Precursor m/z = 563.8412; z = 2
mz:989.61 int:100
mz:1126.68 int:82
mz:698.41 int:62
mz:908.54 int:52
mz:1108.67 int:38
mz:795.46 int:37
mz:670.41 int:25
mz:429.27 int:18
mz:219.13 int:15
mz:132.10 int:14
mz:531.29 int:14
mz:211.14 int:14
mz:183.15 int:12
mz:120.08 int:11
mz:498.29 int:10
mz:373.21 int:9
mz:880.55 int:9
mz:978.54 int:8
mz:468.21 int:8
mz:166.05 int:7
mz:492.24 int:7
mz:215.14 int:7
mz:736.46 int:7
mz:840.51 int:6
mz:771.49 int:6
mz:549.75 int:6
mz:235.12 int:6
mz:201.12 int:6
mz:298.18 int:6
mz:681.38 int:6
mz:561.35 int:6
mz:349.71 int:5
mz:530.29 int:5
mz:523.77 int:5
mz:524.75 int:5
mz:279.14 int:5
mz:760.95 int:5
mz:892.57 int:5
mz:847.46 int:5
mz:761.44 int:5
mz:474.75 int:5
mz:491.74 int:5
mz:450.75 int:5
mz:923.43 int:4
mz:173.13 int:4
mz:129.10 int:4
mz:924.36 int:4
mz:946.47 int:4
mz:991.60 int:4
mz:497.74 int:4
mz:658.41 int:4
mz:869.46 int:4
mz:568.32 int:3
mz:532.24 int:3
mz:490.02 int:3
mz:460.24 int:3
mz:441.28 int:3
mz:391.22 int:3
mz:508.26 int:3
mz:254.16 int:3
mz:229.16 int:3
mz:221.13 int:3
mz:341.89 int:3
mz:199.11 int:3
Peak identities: y1 = 132.10 | y2 = 219.13 | y4 = 429.27 | y7 = 736.46 | y8 = 892.57 | y9 = 989.61 | b2 = 235.12 | b3 = 391.22 | b6 = 698.41 | b6++ = 349.71 | b7 = 795.46 | b8 = 908.54 | b9++ = 498.29 | y2-H2O = 201.12 | b3-H2O = 373.21 | b6-NH3 = 681.38 | b9-NH3 = 978.54 | a6 = 670.41 | a8 = 880.55 | parent = 1126.68 | int(PI-CO) = 183.15 | int(PI) = 211.14 | int(PR) = 254.16 | int(PLS) = 298.18 | int(PRPPI) = 561.35 | int(PRPPIP) = 658.41
Proposed peptide: HPRPPIPLSL
Probability correct: 99%
Next best: nothing close
Modifications: none
Formula: C53H87N15O12
Theoretical neutral mass: 1125.6659 Da
Backbone bonds with an ion: 7 of 9
Source protein: IQ domain-containing protein K (IQCK, Q8N0W5)
Neutral mass: 1125.668 Da
Residues whose order the peaks leave open: P4-I6

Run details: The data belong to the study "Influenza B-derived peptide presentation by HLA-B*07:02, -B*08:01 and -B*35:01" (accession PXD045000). The material is from Homo sapiens. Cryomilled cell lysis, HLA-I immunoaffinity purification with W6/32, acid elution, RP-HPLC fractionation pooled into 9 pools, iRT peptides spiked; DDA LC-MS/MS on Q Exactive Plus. Sample conditions: strain: C1R.B*07:02; material: B-lymphoblastoid cells; genotype: transfected with HLA-B*07:02; treatment: uninfected; extract: HLA class I peptides immunopurified with W6/32 antibody; fraction: pool 4. Digestion: none; peptides measured without protease treatment.